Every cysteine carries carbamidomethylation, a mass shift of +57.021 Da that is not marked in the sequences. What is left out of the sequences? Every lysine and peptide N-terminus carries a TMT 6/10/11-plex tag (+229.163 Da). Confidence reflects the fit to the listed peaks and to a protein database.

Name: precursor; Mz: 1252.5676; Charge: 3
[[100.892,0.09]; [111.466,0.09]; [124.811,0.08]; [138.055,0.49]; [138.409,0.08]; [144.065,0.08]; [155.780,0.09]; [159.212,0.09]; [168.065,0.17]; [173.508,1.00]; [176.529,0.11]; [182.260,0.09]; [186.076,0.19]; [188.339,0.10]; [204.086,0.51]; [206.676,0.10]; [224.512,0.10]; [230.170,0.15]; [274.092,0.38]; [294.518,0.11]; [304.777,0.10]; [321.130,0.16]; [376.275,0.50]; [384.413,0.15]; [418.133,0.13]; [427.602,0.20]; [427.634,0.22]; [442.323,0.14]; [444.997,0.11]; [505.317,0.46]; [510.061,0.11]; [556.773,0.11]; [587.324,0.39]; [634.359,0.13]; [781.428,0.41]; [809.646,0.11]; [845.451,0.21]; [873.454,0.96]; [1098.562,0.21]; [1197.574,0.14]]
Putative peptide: ELDQGTPQYM[Oxidation]ENM[Oxidation]EQVFEQCQQFEEK, probability 90%
Monoisotopic mass: 3754.6843 Da | Precursor mass error: -0.9 ppm | Intensity explained: 39% | Stretches of unproven order: E1-D3, Q4-T6, P7-Q8, Y9-Q19, C20-Q22
Matched peaks: 230.170 -> whole tag; 376.275 -> y1; 505.317 -> y2; 587.324 -> b3; 634.359 -> y3; 781.428 -> y4; 845.451 -> a6; 873.454 -> b6; 1098.562 -> b8; 1197.574 -> y7

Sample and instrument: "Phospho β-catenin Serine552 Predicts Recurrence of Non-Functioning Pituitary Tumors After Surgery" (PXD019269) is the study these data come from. Taxon: Homo sapiens. Digested with trypsin. Acquisition details: instrument LTQ Orbitrap, fragmentation HCD.